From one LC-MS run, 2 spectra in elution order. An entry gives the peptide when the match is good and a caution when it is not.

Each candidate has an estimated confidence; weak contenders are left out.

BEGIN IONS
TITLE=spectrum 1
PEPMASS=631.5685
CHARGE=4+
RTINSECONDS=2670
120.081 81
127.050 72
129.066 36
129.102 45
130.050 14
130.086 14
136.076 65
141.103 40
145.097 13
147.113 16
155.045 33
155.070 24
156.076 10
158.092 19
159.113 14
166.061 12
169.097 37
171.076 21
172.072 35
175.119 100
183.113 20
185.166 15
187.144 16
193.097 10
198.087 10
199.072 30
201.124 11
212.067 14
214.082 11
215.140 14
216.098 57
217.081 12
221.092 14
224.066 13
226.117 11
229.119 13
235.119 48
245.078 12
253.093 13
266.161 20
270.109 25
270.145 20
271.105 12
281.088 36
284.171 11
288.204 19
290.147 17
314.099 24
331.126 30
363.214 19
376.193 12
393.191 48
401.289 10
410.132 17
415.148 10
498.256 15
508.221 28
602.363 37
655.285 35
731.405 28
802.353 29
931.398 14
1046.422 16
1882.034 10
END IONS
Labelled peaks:
y1 175.12
y2 288.20
y3 401.29
y5 602.36
y6 731.41
b2 172.07
y1-NH3 158.09
b2-NH3 155.05
b3-NH3 212.07
First choice: GNGSEPATLDPHKTEGTVESNILR isolated at M+1 [90%]

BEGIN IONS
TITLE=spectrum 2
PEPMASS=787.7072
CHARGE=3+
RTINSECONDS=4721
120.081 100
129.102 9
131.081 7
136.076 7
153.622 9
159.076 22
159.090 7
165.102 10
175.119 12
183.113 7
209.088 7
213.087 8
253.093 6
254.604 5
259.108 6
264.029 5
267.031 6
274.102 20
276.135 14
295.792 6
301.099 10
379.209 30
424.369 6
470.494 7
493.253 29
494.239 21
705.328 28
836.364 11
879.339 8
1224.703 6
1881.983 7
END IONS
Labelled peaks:
y1 175.12
y3 379.21
y4 493.25
y6 705.33
b2 159.08
b3 274.10
a2 131.08
PD internal 213.09
HN[Deamidated] internal 253.09
FQ internal 276.14
F immonium 120.08
First choice: TGDASLSLHN[Deamidated]GVEFQVPDNGFR [80%]

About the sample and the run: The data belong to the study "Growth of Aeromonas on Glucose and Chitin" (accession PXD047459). Organisms in this study: Aeromonas bestiarum and Aeromonas rivuli. Two Aeromonas strains found in drinking water distribution systems were grown in biological triplicate shake flasks on M9 minimal medium with either glucose or amorphous chitin as the sole carbon (and, for chitin, nitrogen) source. Cell pellets and culture supernatants (secretome) were harvested at the growth plateau and analysed by label-free quantitative shotgun proteomics. The aim was to find the enzymes, transporters and pathways used to degrade and use chitin. Conditions of this sample: strain: DSM 13956; material: culture supernatant (secretome); medium: M9 minimal medium with amorphous chitin 0.5 g/L. The enzyme used for digestion was trypsin. Instrument: Q Exactive HF, HCD.